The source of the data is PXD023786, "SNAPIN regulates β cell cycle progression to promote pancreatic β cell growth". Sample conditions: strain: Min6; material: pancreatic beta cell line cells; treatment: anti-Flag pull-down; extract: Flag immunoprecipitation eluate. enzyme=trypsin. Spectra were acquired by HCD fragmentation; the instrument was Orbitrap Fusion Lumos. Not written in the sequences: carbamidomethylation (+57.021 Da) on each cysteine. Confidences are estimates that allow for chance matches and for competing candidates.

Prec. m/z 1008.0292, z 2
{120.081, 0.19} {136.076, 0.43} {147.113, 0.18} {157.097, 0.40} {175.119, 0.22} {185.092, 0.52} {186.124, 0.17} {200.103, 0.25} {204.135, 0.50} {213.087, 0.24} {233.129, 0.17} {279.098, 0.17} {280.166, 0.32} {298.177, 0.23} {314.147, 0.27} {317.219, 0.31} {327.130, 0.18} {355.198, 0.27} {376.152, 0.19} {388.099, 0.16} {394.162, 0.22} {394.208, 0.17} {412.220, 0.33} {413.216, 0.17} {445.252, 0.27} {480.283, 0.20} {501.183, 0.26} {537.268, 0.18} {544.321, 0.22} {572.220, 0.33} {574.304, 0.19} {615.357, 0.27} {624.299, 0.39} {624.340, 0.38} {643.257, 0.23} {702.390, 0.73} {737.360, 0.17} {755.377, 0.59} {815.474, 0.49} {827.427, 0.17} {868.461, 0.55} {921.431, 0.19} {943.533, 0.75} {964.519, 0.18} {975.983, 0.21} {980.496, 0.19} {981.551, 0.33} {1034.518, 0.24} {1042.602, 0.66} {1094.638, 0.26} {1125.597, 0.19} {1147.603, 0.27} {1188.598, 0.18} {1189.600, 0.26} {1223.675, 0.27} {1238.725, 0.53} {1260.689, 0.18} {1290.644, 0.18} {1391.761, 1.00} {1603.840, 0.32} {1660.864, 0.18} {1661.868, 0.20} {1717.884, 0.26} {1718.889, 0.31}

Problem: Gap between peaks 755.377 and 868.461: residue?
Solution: Gap: 113.084 | Match: leucine or isoleucine (L/I) | Residue mass: 113.084

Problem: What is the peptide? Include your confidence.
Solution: SPLGGPDPAELLLMGSYLGK (99%)

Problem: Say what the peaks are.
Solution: 1391.761 y13, 755.377 y7, 868.461 y8, 185.092 b2, 204.135 y2, 136.076 Imm-Y, 157.097 a2, 624.299 b7, 624.340 y6, 981.551 y9, 412.220 b5, 280.166 b3-H2O, 1603.840 y15, 1718.889 y17 isotope, 317.219 y3, 355.198 b4, 1147.603 b12, 1223.675 y11, 1717.884 y17, 1094.638 y10, 213.087 int PD, 1034.518 b11, 298.177 b3, 1661.868 y16 isotope, 480.283 y4, 921.431 b10, 147.113 y1, 1260.689 b13, 537.268 int PLGGPD, 1660.864 y16, 327.130 int GGPD, 964.519 y19++, 737.360 y7-H2O, 394.208 b5-H2O, 186.124 y2-H2O